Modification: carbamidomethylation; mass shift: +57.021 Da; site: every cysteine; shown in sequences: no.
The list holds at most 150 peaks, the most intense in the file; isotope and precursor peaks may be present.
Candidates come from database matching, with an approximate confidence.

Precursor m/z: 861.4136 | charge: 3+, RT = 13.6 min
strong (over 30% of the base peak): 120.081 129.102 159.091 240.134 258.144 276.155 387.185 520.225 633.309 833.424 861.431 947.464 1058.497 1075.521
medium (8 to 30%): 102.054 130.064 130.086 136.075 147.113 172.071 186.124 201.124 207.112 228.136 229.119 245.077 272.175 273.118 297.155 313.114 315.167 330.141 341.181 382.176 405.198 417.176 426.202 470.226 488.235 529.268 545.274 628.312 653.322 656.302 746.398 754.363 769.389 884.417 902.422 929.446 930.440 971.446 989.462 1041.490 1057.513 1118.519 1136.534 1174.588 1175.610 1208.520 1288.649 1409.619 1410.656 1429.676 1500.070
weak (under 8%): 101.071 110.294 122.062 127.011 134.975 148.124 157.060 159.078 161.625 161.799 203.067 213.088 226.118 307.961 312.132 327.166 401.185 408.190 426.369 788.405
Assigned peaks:
147.113  y(1) +K
276.155  y(2) +E
405.198  y(3) +E
520.225  y(4) +D
633.309  y(5) +L
746.398  y(6) +L
833.424  y(7) +S
947.464  y(8) +N
1075.521  y(9) +Q
1174.588  y(10) +V
1288.649  y(11) +N
258.144  b(2) +EK
488.235  b(4) +TE
902.422  b(7) +WLD
989.462  b(8) +S
1136.534  b(9) +F
754.363  b(13)(2+)
129.102  y(1)-H2O
130.086  y(1)-NH3
387.185  y(3)-H2O
929.446  y(8)-H2O
930.440  y(8)-NH3
1057.513  y(9)-H2O
1058.497  y(9)-NH3
529.268  y(9)-H2O(2+)
1429.676  y(13)-NH3
240.134  b(2)-H2O
341.181  b(3)-H2O
470.226  b(4)-H2O
656.302  b(5)-H2O
769.389  b(6)-H2O
884.417  b(7)-H2O
971.446  b(8)-H2O
1118.519  b(9)-H2O
102.054  a(1)
172.071  int(GN)
201.124  int(SL)
203.067  int(DS)
228.136  int(VQ)
229.119  int(LD)
245.077  int(DE)
273.118  int(TGN)
297.155  int(NSL-H2O)
312.132  int(QNS-H2O)
315.167  int(NSL)
330.141  int(QNS)
417.176  int(TEW)
545.274  int(KTEW)
101.071  imm(Q)
120.081  imm(F)
159.091  imm(W)
Proposed sequence: EKTEWLDSFTGNVQNSLLDEEK (confidence 99%)
Mods: none
Explained intensity: 78%
Bond coverage: 16 of 21

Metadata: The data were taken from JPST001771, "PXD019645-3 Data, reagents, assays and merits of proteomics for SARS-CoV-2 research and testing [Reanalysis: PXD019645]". Cell lysates digested, peptides fractionated into many fractions (possibly stable isotope labelled), analysed by LC-MS/MS on an Orbitrap Fusion Lumos; reanalysed with MaxQuant. Experimental condition: material: cells. Proteins were subjected to digestion with trypsin. Acquired on Orbitrap Fusion Lumos.